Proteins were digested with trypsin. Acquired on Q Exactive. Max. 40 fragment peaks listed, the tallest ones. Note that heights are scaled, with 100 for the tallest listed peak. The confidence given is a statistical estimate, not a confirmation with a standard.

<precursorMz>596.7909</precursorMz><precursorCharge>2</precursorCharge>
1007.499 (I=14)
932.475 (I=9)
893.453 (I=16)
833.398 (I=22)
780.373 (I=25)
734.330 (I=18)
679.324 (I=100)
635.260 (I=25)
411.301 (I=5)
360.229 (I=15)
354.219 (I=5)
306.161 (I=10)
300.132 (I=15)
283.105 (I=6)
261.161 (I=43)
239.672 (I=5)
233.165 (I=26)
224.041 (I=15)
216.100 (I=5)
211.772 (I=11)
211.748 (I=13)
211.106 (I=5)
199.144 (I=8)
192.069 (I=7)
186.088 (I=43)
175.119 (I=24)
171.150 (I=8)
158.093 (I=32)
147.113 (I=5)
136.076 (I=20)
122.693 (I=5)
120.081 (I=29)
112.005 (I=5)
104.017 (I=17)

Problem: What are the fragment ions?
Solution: 175.119 = y1 | 306.161 = y2 | 679.324 = y5 | 780.373 = y6 | 893.453 = y7 | 1007.499 = y8 | 186.088 = b2 | 300.132 = b3 | 283.105 = b3-NH3 | 158.093 = a2 | 120.081 = imm(F)

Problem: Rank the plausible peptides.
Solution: NANLTPFEMR
Assignment confidence: firm, 99%

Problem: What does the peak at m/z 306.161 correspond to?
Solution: The ion y2 accounts for m/z 306.161: the last 2 residues (MR), charge 1+.

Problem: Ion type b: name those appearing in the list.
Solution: b2 and b3.

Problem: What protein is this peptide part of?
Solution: Dynamin-like protein A (dynA, P54159), residues 336 to 345.

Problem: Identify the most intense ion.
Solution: The identity of the m/z 679.324 peak is y5: the last 5 residues (PFEMR), charge 1+.